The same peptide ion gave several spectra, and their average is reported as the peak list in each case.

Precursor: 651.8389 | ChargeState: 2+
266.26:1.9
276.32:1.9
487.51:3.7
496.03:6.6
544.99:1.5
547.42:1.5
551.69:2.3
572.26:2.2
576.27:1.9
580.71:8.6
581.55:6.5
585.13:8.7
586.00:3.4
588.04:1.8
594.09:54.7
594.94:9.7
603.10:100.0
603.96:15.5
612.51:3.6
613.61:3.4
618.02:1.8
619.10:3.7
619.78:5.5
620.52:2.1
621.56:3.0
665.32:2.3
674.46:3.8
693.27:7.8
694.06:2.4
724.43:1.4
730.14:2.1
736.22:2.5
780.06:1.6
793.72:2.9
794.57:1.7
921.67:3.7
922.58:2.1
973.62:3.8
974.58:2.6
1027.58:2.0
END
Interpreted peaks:
- y2, 276.32
- y5, 665.32
- y6, 793.72
- y7, 921.67
- b8, 1027.58
- y8-98^2, 496.03
- b5-18, 620.52
- b5-17, 621.56
- precursor-98^2, 603.10
- y6 M+1, 794.57
- y7 M+1, 922.58
Candidate sequences:
- LTS(ph)KKFLEEK	0.90
- LT(ph)SKKFLEEK	0.05
Too few site-determining ions to place the modification firmly.
Mods: phosphorylation on S3
Chemical formula: C56H96N13O20P
Explained intensity: 43%
Cleavages seen: 4 of 9

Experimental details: Source organism: Plasmodium falciparum. The experiment used CID for fragmentation. Fragment tolerance: 0.5 m/z.